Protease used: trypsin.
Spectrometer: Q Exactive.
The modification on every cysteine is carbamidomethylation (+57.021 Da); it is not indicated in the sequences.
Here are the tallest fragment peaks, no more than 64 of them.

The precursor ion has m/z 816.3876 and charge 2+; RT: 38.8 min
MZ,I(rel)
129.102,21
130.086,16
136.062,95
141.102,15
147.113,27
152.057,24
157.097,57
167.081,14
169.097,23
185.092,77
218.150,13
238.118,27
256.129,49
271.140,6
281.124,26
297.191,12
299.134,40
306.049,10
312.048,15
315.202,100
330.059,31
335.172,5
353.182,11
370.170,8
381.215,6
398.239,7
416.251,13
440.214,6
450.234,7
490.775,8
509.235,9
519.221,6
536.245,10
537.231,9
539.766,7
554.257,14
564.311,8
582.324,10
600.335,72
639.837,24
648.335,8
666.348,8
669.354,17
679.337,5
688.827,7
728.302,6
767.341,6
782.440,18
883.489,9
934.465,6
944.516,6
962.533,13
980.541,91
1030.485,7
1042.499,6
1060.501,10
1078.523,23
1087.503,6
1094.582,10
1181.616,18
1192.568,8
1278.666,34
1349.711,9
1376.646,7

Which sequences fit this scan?
SPAPSNPTLS(+79.97)PSTPAK
Match confidence: 0.99

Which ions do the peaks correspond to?
129.102 [y1-H2O], 130.086 [y1-NH3], 141.102 [internal-PA-CO], 147.113 [y1], 157.097 [a2], 167.081 [b2-H2O], 169.097 [internal-PA], 185.092 [b2], 218.150 [y2], 238.118 [b3-H2O], 256.129 [b3], 281.124 [internal-PSN-H2O], 297.191 [y3-H2O], 299.134 [internal-PSN], 315.202 [y3], 335.172 [b4-H2O], 353.182 [b4], 370.170 [internal-APSN], 398.239 [y4-H2O], 416.251 [y4], 440.214 [b5], 490.775 [y10-H3PO4++], 536.245 [b6-H2O], 537.231 [b6-NH3], 539.766 [y10++], 554.257 [b6], 582.324 [y6-H2O], 600.335 [y6], 639.837 [y13-H3PO4++], 669.354 [y7-H3PO4], 688.827 [y13++], 767.341 [y7], 782.440 [y8-H3PO4], 883.489 [y9-H3PO4], 934.465 [b10-H3PO4], 980.541 [y10-H3PO4], 1060.501 [y10-H2O], 1078.523 [y10], 1094.582 [y11-H3PO4], 1181.616 [y12-H3PO4], 1192.568 [y11], 1278.666 [y13-H3PO4], 1349.711 [y14-H3PO4], 1376.646 [y13]

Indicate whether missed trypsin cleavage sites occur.
Missed cleavages: none.

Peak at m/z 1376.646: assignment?
Ion y13 is the peak at m/z 1376.646: the last 13 residues (PSNPTLSPSTPAK), charge 1+.

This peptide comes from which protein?
Myb-binding protein 1A (Mybbp1a, Q7TPV4), residues 1244 to 1259.

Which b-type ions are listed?
b2, b3, b4, b5 and b6.